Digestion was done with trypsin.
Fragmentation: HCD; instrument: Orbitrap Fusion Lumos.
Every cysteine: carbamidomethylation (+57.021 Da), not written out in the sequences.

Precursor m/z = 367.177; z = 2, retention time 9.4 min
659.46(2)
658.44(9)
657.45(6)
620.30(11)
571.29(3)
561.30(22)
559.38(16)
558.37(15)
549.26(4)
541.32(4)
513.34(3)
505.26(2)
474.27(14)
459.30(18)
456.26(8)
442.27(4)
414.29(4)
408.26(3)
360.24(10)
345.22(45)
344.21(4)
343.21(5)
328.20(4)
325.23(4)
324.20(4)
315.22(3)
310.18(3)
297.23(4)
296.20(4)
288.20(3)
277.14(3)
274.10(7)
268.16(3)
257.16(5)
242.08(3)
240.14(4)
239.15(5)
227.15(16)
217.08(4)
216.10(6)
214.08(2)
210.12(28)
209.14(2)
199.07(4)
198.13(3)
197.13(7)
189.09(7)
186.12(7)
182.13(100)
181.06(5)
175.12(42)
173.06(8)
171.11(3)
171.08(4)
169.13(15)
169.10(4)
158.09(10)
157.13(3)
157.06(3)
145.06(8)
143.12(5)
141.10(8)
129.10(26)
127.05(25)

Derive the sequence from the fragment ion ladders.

The precursor sits at m/z 367.177 with charge 2+, so the neutral mass is 732.339 Da.

Take water plus a proton (19.018) as the start and read the y series from the C-terminus:
y1 175.12: +156.10 = R
y2 288.20: +113.08 = L/I
y3 345.22: +57.02 = G
y4 474.27: +129.05 = E
y5 561.30: +87.03 = S
Interval from the last y ion to the full peptide (MH+): 172.05 = a gap that could be D + G

Together the steps give [172.05]SEGLR, with each open stretch written as its mass. L is written for L/I.

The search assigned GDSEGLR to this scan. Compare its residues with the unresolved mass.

172.05: GD, 172.048 by calculation
Calculated mass 732.340 Da; observed 732.339 Da.

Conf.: 98%
Peak identities:
m/z 145.06: a2
m/z 158.09: y1-NH3
m/z 173.06: b2
m/z 175.12: y1
m/z 242.08: b3-H2O
m/z 274.10: internal SEG
m/z 288.20: y2
m/z 328.20: y3-NH3
m/z 345.22: y3
m/z 456.26: y4-H2O
m/z 474.27: y4
m/z 561.30: y5